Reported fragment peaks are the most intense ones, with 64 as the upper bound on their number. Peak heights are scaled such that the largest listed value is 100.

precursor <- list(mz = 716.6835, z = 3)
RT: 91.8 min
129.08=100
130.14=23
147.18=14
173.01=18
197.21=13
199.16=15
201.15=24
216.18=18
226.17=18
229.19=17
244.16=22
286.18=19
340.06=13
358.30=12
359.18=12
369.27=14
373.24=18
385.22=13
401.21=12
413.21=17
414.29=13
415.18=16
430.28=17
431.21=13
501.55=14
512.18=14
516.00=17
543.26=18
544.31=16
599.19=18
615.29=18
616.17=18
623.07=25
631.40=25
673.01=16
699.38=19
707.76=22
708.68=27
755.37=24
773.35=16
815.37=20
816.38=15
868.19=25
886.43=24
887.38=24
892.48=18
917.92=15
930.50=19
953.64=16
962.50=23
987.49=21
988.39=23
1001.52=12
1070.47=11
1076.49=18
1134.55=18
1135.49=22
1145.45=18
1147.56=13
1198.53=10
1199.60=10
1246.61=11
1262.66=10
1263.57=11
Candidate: (cam)-VSADLETIQM(ox)TASLAMHEK
Assignment confidence: favoured, 75%
Neutral mass: 2147.029 Da
Peak annotations:
ion	m/z
a1 or y1-H2O	129.08
y1	147.18
b2	244.16
y3	413.21
b4	430.28
b5	543.26
y5	615.29
b7-H2O	755.37
b7	773.35
y7	815.37
y8 or b8	886.43
y16²⁺	917.92
y9	987.49
b18²⁺	1001.52
y10	1134.55
y11 or b11	1262.66

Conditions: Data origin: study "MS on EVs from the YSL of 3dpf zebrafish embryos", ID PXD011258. The sample under study is from Danio rerio. Sample details: material: extracellular vesicles. The peptides come from proteins digested with trypsin. Spectra were recorded on LTQ Orbitrap using HCD fragmentation. Low-resolution MS/MS; allow 0.5 m/z on fragment masses.